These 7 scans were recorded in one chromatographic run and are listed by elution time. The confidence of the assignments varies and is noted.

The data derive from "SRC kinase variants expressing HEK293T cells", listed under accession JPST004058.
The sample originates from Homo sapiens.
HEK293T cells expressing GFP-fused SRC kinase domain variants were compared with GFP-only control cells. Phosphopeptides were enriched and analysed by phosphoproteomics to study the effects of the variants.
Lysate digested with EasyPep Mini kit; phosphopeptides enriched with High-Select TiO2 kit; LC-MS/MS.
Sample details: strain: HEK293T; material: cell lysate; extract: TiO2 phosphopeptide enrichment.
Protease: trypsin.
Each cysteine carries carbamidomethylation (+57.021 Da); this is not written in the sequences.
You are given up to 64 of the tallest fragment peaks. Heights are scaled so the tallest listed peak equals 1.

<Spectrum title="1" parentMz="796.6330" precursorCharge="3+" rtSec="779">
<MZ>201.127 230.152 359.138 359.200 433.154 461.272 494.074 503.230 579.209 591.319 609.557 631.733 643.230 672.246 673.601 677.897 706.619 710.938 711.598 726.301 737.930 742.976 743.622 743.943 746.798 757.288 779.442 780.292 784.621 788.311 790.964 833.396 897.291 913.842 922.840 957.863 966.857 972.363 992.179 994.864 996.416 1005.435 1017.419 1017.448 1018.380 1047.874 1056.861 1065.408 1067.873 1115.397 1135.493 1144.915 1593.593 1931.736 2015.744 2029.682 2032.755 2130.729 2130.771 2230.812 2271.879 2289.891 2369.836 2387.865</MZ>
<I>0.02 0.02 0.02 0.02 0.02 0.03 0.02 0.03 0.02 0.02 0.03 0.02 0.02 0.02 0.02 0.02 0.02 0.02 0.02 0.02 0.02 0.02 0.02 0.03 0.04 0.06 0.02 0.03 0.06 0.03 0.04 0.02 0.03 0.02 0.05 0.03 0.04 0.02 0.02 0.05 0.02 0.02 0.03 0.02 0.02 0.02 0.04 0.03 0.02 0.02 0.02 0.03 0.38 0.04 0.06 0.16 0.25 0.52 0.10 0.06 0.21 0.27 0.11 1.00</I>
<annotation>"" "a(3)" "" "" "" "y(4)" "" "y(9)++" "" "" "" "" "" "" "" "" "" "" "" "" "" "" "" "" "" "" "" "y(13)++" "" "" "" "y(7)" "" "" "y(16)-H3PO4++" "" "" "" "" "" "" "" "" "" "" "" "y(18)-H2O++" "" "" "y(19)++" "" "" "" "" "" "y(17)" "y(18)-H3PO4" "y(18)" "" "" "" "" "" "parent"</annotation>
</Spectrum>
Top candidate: TGVTSTS(ph)DS(ph)EEEGDDQEGEKK
Estimated confidence: weak, 45%
Competing matches: TGVTST(ph)SDS(ph)EEEGDDQEGEKK, very weak, 30%; TGVTS(ph)TSDS(ph)EEEGDDQEGEKK, very weak, 5%; something else, very weak, 20%
Same sequence; the site is what is uncertain.
Source protein: PC4 and SFRS1-interacting protein (PSIP1, O75475)

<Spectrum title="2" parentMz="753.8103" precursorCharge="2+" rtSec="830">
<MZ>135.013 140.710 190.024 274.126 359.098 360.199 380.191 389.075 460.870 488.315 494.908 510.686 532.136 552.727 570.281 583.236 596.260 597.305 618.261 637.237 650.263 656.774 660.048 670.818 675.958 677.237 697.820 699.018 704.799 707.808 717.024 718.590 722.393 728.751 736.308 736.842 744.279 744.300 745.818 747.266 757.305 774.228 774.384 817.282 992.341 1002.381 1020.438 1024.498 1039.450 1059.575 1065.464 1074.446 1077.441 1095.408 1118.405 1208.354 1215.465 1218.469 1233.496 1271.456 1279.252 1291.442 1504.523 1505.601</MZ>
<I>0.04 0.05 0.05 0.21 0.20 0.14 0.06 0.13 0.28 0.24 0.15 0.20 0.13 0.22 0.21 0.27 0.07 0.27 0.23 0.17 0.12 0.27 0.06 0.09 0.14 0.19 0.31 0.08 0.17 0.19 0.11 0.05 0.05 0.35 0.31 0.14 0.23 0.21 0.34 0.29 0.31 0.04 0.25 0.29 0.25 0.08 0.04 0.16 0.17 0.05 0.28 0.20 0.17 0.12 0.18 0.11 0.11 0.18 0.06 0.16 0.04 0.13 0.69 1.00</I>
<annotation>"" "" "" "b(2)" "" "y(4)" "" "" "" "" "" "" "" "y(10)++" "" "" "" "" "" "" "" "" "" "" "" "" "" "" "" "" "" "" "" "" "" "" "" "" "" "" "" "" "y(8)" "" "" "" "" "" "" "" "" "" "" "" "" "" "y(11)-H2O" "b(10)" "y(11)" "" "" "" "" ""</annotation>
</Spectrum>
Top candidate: ICESY(ph)NTAQAGGR
Estimated confidence: strong, 90%
Competing matches: none in contention
Modified residues: phosphorylation on Y5; Molecular formula: C57H92N19O25PS; Precursor error: +6.0 ppm; Source protein: RING finger and CHY zinc finger domain-containing protein 1 (RCHY1, Q96PM5); Stretches of unproven order: I1-C2, S4-Y5, N6-Q9, G11-R13

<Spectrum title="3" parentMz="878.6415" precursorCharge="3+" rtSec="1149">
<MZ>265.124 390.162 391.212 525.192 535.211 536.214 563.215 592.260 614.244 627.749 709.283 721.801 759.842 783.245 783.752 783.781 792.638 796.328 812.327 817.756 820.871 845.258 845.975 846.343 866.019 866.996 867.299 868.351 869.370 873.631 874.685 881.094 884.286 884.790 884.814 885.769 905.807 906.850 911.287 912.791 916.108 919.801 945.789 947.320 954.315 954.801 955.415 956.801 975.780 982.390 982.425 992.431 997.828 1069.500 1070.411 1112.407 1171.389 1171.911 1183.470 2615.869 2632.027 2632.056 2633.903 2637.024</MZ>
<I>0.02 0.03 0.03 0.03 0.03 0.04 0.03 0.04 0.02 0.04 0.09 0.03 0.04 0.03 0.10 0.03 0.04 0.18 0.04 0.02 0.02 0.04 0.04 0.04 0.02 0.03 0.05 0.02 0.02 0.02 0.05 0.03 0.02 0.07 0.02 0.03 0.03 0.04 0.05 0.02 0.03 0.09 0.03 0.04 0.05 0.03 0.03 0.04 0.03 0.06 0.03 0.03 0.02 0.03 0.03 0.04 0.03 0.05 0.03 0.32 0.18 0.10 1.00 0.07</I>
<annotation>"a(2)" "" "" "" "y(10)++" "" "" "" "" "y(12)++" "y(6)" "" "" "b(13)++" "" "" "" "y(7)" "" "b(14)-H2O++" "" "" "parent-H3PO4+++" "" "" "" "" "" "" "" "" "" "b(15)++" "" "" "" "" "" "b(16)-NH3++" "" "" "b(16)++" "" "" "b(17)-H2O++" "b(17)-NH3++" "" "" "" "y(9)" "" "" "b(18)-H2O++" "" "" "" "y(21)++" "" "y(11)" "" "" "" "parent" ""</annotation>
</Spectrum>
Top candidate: YESY(ph)GMHSDDDANSDASSACSER
Estimated confidence: weak, 55%
Competing matches: YES(ph)YGMHSDDDANSDASSACSER, very weak, 15%; YESYGMHS(ph)DDDANSDASSACSER, very weak, 15%; something else, very weak, 15%
Same sequence; the site is what is uncertain.
Source protein: CLIP-associating protein 2 (CLASP2, O75122)

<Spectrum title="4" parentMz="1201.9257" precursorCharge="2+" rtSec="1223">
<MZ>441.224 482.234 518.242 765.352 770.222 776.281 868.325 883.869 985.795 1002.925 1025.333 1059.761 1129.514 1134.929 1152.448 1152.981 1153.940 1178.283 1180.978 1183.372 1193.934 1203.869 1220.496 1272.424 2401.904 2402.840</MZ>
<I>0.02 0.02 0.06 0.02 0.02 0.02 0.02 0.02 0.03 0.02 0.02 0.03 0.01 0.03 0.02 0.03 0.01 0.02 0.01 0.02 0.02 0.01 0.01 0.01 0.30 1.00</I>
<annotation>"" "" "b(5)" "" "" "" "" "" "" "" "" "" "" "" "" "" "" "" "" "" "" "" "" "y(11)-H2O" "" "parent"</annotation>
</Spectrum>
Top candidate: ESSITSCCSTSS(ph)CDADDEGVR
Estimated confidence: very weak, 25%
Competing matches: ESSITSCCSTS(ph)SCDADDEGVR, very weak, 25%; something else, weak, 50%
Same sequence; the site is what is uncertain.

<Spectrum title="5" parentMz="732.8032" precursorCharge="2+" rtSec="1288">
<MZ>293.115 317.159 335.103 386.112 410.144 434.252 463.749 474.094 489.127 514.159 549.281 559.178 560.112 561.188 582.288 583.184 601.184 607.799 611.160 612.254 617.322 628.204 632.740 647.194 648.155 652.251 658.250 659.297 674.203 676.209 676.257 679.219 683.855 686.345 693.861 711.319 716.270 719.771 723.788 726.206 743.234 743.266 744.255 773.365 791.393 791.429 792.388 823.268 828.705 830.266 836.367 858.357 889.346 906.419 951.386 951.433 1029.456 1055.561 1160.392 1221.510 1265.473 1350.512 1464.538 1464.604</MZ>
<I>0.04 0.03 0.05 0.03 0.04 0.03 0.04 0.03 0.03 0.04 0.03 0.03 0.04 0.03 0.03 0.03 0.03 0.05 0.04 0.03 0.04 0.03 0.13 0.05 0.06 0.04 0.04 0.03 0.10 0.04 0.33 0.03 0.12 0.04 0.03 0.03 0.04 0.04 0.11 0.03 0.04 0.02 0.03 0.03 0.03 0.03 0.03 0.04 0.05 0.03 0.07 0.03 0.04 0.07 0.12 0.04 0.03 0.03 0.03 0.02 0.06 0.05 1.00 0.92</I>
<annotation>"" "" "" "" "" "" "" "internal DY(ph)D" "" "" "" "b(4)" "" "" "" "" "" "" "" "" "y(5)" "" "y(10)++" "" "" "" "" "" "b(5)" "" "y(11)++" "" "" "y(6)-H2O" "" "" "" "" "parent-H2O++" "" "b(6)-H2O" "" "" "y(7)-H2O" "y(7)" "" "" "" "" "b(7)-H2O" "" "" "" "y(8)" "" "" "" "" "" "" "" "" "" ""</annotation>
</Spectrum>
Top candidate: LSDY(ph)DSSEEAIR
Estimated confidence: strong, 90%
Competing matches: none in contention
Modified residues: phosphorylation on Y4; Molecular formula: C57H90N15O28P; Precursor error: +6.9 ppm; Source protein: Superkiller complex protein 3 (SKIC3, Q6PGP7); Stretches of unproven order: D3-Y4, E8-R12

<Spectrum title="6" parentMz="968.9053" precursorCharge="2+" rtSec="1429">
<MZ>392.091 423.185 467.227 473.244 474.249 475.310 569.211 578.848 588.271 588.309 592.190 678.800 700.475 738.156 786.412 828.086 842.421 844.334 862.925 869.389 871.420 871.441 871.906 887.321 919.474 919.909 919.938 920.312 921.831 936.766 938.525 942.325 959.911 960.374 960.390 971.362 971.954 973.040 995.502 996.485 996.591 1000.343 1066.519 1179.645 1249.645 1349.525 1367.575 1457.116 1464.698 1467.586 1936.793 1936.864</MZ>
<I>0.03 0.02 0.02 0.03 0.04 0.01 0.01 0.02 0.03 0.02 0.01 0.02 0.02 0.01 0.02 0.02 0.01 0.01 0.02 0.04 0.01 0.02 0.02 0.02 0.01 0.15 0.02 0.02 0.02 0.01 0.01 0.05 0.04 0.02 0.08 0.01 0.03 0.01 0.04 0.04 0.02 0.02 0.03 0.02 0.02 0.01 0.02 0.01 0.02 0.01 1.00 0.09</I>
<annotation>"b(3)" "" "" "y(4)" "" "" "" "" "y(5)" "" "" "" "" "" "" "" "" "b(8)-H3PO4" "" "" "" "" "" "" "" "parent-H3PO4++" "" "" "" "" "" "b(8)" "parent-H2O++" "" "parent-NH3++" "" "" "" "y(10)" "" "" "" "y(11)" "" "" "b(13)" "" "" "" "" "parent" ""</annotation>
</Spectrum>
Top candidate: S(ph)HSQAS(ph)LAGPGPVDPSNR
Estimated confidence: moderate, 70%
Competing matches: S(ph)HS(ph)QASLAGPGPVDPSNR, very weak, 10%; SHS(ph)QAS(ph)LAGPGPVDPSNR, very weak, 10%
Same sequence; the site is what is uncertain.
Source protein: Cingulin (CGN, Q9P2M7)

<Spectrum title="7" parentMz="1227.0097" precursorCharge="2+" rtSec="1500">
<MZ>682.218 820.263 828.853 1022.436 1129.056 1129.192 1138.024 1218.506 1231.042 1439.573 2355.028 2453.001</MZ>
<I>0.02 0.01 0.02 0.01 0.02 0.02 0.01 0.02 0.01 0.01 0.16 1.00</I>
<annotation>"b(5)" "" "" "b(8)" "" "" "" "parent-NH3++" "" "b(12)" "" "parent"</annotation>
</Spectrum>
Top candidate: RQDS(ph)DLVQCGVTS(ph)PSSAEATGK
Estimated confidence: very weak, 30%
Competing matches: RQDS(ph)DLVQCGVTSPSS(ph)AEATGK, very weak, 10%; RQDS(ph)DLVQCGVTSPS(ph)SAEATGK, very weak, 10%; RQDS(ph)DLVQCGVTSPSSAEAT(ph)GK, very weak, 5%; something else, weak, 45%
Same sequence; the site is what is uncertain.